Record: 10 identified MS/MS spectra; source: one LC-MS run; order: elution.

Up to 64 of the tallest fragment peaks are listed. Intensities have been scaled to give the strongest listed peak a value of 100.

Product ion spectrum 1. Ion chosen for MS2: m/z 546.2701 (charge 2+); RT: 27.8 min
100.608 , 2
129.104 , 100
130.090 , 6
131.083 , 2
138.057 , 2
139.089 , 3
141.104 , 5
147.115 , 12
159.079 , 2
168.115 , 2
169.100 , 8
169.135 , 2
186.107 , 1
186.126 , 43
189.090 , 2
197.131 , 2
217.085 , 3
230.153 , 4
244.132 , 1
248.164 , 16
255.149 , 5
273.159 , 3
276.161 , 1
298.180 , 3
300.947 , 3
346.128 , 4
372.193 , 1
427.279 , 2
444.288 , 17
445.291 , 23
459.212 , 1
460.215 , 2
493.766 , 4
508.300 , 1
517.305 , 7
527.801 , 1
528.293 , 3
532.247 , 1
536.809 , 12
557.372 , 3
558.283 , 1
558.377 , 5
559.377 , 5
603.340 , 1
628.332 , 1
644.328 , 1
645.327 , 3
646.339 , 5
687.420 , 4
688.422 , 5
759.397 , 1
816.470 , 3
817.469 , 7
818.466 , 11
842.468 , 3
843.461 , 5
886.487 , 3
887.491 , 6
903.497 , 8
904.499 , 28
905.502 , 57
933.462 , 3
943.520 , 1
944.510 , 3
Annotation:
  147.115 y_1
  276.161 y_2
  603.340 y_5
  933.462 y_8
  159.079 b_2
  129.104 y_1-H2O
  130.090 y_1-NH3
  131.083 a_2
Proposed sequence: GTDSQDVIEK
Chance of being right: 90%
Monoisotopic mass: 1090.5142 Da
Species: Leuconostoc gelidum

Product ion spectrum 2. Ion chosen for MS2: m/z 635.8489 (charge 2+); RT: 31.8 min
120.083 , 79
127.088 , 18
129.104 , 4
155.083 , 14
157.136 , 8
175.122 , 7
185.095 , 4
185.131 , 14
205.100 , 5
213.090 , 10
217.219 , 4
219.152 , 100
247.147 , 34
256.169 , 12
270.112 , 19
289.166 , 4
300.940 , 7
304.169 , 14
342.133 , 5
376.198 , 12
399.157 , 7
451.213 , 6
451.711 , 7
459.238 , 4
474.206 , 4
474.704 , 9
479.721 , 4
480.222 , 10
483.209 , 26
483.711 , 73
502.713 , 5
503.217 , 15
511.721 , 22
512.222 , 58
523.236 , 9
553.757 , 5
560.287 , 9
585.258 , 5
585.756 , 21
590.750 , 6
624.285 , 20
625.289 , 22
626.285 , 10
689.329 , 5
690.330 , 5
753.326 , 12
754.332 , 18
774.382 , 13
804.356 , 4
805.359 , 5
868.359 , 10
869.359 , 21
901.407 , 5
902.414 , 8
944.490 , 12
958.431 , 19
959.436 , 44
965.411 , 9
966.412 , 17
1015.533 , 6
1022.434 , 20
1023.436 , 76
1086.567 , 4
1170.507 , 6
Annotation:
  774.382 y_7
  944.490 y_9
  1015.533 y_10
  1086.567 y_11
  185.131 b_2
  256.169 b_3
  129.104 y_1-H2O
  157.136 a_2
Proposed sequence: LAAAGINAENAQK
Chance of being right: 90%
Monoisotopic mass: 1269.6677 Da
Probable co-eluting peptide: VFGPDETM(+15.99)SNR (2+, m/z 634.79): y_1 175.122, b_2 247.147, y_2 289.166, b_3 304.169, y_3 376.198, y_4 523.236, y_5 624.285, y_6 753.326, y_7 868.359, y_8 965.411, y_9 1022.434

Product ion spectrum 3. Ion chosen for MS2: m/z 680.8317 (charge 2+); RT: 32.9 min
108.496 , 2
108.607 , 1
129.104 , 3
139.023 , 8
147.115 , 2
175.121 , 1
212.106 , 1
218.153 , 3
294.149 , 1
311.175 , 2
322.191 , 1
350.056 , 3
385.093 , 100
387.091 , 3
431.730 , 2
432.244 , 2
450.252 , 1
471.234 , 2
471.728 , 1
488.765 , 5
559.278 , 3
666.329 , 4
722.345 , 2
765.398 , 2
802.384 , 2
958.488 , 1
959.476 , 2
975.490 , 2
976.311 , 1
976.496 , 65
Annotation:
  147.115 y_1
  218.153 y_2
  559.278 y_5
  722.345 y_6
  802.384 b_7
  129.104 y_1-H2O
  311.175 a_3
Proposed sequence: (-17.03)-QINDGKYPEDAK
Chance of being right: 90%
Monoisotopic mass: 1359.6307 Da
Species: Leuconostoc gelidum

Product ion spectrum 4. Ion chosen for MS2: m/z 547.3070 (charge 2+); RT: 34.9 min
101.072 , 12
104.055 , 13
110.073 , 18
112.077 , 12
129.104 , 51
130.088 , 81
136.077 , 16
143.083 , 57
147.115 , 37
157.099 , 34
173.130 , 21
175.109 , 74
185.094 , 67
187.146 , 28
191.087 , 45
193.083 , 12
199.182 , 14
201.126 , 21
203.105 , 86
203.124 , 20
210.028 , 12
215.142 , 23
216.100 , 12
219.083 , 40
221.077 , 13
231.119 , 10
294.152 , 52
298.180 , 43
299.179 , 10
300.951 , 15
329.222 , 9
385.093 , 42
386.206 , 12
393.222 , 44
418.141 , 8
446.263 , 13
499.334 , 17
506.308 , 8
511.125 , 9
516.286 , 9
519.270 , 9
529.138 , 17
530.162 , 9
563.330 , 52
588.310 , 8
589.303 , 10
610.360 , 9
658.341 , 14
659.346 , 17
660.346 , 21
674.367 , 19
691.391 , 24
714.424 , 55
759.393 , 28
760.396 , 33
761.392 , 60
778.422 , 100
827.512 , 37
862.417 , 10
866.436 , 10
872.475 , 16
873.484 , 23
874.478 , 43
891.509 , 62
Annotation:
  147.115 y_1
  294.152 y_2
  393.222 y_3
  506.308 y_4
  563.330 y_5
  691.391 y_6
  778.422 y_7
  891.509 y_8
  446.263 y_8^2
  203.105 b_2
  588.310 b_6
  129.104 y_1-H2O
  130.088 y_1-NH3
  329.222 y_3-CH4SO
  499.334 y_5-CH4SO
  674.367 y_6-NH3
  714.424 y_7-CH4SO
  761.392 y_7-NH3
  827.512 y_8-CH4SO
  874.478 y_8-NH3
  185.094 b_2-H2O
  298.180 b_3-H2O
  175.109 a_2
  173.130 internal LS-CO
  187.146 internal TL-CO
  201.126 internal LS
  215.142 internal TL
  216.100 internal SQ
  386.206 internal LSQG
  101.072 immonium Q
  104.055 immonium M
Proposed sequence: TTLSQGIVM(+15.99)K
Chance of being right: 99%
Monoisotopic mass: 1092.5849 Da
Species: Leuconostoc gelidum

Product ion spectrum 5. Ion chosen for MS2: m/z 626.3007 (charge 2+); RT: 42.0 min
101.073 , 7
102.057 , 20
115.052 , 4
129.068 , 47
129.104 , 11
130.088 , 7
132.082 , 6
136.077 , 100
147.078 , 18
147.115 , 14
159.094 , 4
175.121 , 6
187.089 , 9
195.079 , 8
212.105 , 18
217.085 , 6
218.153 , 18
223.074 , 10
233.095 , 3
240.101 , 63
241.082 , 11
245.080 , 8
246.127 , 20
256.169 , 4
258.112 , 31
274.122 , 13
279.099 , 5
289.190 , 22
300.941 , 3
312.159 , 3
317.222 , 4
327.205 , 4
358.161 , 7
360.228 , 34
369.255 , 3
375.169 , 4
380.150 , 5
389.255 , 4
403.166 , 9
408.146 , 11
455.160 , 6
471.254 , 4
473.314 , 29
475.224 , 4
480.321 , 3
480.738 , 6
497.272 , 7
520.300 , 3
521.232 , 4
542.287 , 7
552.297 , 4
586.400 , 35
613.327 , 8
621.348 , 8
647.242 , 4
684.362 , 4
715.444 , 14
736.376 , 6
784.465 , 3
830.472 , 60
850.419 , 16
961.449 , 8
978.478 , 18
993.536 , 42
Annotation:
  175.121 y_1
  389.255 y_3
  520.300 y_4
  621.348 y_5
  736.376 y_6
  850.419 y_7
  978.478 y_8
  274.122 b_2
  961.449 y_8-NH3
  480.738 y_8-H2O^2
  246.127 a_2
  101.073 immonium Q
  159.094 immonium W
Proposed sequence: SWQNDTMTIR
Chance of being right: 90%
Monoisotopic mass: 1250.5714 Da
Species: Leuconostoc gelidum

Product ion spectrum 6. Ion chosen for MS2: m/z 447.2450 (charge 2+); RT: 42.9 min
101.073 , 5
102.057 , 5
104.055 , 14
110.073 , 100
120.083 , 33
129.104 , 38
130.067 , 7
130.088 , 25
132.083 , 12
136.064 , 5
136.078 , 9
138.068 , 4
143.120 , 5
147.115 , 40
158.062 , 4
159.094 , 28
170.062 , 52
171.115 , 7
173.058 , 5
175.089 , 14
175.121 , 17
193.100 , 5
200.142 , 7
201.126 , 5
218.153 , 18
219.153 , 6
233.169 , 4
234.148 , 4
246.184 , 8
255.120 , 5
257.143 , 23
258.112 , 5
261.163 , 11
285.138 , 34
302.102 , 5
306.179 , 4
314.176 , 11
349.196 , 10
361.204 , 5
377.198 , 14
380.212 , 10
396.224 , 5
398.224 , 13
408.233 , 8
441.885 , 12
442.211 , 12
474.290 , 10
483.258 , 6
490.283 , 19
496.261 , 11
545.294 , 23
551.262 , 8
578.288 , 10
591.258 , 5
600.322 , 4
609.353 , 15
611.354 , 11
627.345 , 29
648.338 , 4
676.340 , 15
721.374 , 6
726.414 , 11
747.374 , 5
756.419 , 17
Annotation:
  147.115 y_1
  218.153 y_2
  349.196 y_3
  496.261 y_4
  609.353 y_5
  756.419 y_6
  285.138 b_2
  398.224 b_3
  545.294 b_4
  676.340 b_5
  747.374 b_6
  129.104 y_1-H2O
  130.088 y_1-NH3
  200.142 y_2-H2O
  201.126 y_2-NH3
  380.212 b_3-H2O
  257.143 a_2
  648.338 a_5
  233.169 internal FI-CO
  261.163 internal FI
  408.233 internal FIF
  104.055 immonium M
  110.073 immonium H
  120.083 immonium F
Proposed sequence: HFIFMAK
Chance of being right: 99%
Monoisotopic mass: 892.4629 Da

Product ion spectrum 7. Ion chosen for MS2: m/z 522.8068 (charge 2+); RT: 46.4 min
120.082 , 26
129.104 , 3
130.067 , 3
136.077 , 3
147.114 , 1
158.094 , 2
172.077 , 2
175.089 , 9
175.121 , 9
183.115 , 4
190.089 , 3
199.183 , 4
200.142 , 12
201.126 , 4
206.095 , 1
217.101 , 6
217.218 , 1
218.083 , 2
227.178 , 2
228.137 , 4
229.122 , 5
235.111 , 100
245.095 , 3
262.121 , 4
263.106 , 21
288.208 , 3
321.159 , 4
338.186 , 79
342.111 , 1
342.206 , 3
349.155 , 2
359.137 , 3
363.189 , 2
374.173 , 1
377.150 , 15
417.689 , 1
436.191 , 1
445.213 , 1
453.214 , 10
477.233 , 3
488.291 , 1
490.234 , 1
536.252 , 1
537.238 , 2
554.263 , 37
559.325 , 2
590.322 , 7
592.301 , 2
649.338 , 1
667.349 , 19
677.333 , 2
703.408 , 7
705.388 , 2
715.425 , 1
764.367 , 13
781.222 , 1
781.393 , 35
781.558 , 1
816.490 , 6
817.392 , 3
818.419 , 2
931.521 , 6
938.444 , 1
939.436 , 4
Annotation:
  147.114 y_1
  363.189 y_3
  477.233 y_4
  590.322 y_5
  703.408 y_6
  816.490 y_7
  931.521 y_8
  229.122 b_2
  342.206 b_3
  129.104 y_1-H2O
  201.126 a_2
Proposed sequence: IDILLNSEK
Chance of being right: 90%
Monoisotopic mass: 1043.5863 Da
Probable co-eluting peptide: DFNITDYR (2+, m/z 522.25): y_1 175.121, b_2 263.106, y_2 338.186, b_3 377.150, y_3 453.214, b_4 490.234, y_4 554.263, y_5 667.349, y_6 781.393

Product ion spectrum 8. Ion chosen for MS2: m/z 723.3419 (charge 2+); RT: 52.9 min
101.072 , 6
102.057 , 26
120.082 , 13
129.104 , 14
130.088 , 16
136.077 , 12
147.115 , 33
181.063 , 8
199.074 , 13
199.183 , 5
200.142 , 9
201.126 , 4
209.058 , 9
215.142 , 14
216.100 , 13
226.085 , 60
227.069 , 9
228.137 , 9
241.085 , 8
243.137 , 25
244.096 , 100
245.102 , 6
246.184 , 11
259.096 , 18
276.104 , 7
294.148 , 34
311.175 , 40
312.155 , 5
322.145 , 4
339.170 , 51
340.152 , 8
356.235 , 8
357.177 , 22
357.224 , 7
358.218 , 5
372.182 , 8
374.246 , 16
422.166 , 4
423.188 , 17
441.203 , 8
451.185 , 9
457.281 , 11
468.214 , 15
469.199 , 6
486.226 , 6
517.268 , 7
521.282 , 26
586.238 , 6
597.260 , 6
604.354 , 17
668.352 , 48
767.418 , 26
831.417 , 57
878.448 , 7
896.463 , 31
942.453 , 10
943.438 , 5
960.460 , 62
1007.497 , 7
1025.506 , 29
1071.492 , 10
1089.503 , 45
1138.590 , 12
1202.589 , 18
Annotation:
  147.115 y_1
  246.184 y_2
  374.246 y_3
  521.282 y_4
  668.352 y_5
  831.417 y_6
  960.460 y_7
  1089.503 y_8
  1202.589 y_9
  244.096 b_2
  357.177 b_3
  486.226 b_4
  129.104 y_1-H2O
  130.088 y_1-NH3
  356.235 y_3-H2O
  457.281 y_4-CH4SO
  604.354 y_5-CH4SO
  767.418 y_6-CH4SO
  896.463 y_7-CH4SO
  942.453 y_7-H2O
  943.438 y_7-NH3
  1025.506 y_8-CH4SO
  1071.492 y_8-H2O
  1138.590 y_9-CH4SO
  226.085 b_2-H2O
  227.069 b_2-NH3
  339.170 b_3-H2O
  340.152 b_3-NH3
  468.214 b_4-H2O
  469.199 b_4-NH3
  597.260 b_5-H2O
  102.057 a_1
  216.100 a_2
  200.142 internal NL-CO
  215.142 internal LE-CO
  228.137 internal NL
  241.085 internal EE-H2O
  243.137 internal LE
  259.096 internal EE
  276.104 internal M(+15.99)Q
  372.182 internal LEE
  586.238 internal YFM(+15.99)Q
  101.072 immonium Q
  120.082 immonium F
  136.077 immonium Y
Proposed sequence: ENLEEYFM(+15.99)QVK
Chance of being right: 99%
Monoisotopic mass: 1444.6544 Da

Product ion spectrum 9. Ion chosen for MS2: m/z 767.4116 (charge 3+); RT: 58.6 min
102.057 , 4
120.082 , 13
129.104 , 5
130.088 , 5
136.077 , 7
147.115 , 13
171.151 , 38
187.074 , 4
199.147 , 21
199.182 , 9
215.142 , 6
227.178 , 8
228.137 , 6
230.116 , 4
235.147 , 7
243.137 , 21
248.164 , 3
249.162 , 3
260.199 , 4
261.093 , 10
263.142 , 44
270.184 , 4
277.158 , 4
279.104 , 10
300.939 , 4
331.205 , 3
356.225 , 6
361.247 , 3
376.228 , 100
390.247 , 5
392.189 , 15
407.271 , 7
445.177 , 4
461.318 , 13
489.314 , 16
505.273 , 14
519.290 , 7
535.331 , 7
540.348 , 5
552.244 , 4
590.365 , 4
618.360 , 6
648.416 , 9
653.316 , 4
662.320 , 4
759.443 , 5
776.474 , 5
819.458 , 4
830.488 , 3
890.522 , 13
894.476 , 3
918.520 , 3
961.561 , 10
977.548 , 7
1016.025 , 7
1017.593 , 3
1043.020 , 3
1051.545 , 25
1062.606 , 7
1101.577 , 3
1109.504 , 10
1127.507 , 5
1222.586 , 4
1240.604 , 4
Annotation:
  147.115 y_1
  248.164 y_2
  361.247 y_3
  819.458 y_7
  918.520 y_8
  1017.593 y_9
  894.476 y_15^2
  1016.025 y_18^2
  1051.545 y_19^2
  199.147 b_2
  270.184 b_3
  129.104 y_1-H2O
  130.088 y_1-NH3
  1043.020 y_19-NH3^2
  171.151 a_2
  228.137 internal VAG
  102.057 immonium E
  120.082 immonium F
Proposed sequence: VVAGGEWFNHSVVVTEEVLTK
Chance of being right: 90%
Monoisotopic mass: 2299.1848 Da

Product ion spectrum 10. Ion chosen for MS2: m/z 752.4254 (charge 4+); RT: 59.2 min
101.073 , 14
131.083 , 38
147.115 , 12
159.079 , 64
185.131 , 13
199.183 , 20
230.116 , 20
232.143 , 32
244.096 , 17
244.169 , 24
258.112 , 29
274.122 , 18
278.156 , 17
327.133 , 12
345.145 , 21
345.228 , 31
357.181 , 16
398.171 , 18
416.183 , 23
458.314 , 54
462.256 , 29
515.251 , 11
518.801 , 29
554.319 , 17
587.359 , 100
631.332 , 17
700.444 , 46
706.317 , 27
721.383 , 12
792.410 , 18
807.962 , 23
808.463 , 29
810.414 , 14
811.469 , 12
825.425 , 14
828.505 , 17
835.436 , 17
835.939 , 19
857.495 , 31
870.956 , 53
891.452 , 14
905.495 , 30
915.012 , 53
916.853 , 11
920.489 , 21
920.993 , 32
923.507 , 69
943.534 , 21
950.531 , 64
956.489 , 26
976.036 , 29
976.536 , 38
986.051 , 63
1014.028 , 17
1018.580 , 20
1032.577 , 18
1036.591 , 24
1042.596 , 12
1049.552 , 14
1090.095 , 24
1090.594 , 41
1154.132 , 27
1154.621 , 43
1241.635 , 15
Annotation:
  232.143 y_2
  345.228 y_3
  458.314 y_4
  587.359 y_5
  700.444 y_6
  828.505 y_7
  943.534 y_8
  807.962 y_14^2
  857.495 y_15^2
  915.012 y_16^2
  950.531 y_17^2
  986.051 y_18^2
  1042.596 y_19^2
  810.414 b_7
  923.507 b_8
  462.256 b_8^2
  1036.591 b_9
  518.801 b_9^2
  554.319 b_10^2
  976.036 b_18^2
  1032.577 b_19^2
  1090.095 b_20^2
  1154.132 b_21^2
  792.410 b_7-H2O
  905.495 b_8-H2O
  1018.580 b_9-H2O
  1090.594 b_10-NH3
  345.145 a_3
  185.131 internal IA
  244.096 internal EN
  258.112 internal AAD
  357.181 internal IDQ
  101.073 immonium Q
  808.463 y_14^2 13C
  976.536 b_18^2 13C
Proposed sequence: EENARPLLIAADVYRPAAIDQLEILGR
Chance of being right: 99%
Monoisotopic mass: 3005.6298 Da

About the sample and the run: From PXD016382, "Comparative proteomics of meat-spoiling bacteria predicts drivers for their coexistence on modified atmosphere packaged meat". Recorded for this sample: material: bacterial cells; medium: meat simulation medium; time: exponential growth phase. Proteins were digested with trypsin. Instrument: Q Exactive HF-X; fragmentation: HCD.